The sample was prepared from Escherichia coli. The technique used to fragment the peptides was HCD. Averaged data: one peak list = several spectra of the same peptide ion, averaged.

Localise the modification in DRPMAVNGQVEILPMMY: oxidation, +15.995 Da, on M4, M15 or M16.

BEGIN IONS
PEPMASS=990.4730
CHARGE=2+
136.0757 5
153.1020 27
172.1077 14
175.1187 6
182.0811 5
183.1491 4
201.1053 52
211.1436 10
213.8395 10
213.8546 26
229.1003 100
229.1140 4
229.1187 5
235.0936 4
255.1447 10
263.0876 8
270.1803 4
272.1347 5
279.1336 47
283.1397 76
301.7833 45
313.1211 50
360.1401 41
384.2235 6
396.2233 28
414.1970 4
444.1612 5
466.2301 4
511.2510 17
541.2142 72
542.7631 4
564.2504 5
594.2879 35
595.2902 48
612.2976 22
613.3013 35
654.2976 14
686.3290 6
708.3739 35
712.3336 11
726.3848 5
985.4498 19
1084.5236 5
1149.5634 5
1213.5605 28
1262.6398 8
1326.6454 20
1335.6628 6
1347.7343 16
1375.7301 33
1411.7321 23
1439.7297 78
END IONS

Modification site M4, peptide DRPM[Oxidation]AVNGQVEILPMMY. M4 accounts for y4+ at 541.2142, b11+ at 1213.5605 and b13+ at 1439.7297, which M15 cannot do. Evidence: y2+ at 313.1211, y4+ at 541.2142 and b13+ at 1439.7297. Fits M4. Does not fit M16.

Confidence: high
Annotation: 136.0757 (Y immonium), 182.0811 (y1+), 272.1347 (b2+), 313.1211 (y2+), 360.1401 (int(PMM)), 414.1970 (int(GQVE)), 444.1612 (y3+), 541.2142 (y4+), 542.7631 (b10++), 654.2976 (y5+), 686.3290 (b6+), 985.4498 (b9+), 1084.5236 (b10+), 1149.5634 (b11-CH4SO+), 1213.5605 (b11+), 1262.6398 (b12-CH4SO+), 1326.6454 (b12+), 1375.7301 (b13-CH4SO+), 1411.7321 (a13+), 1439.7297 (b13+)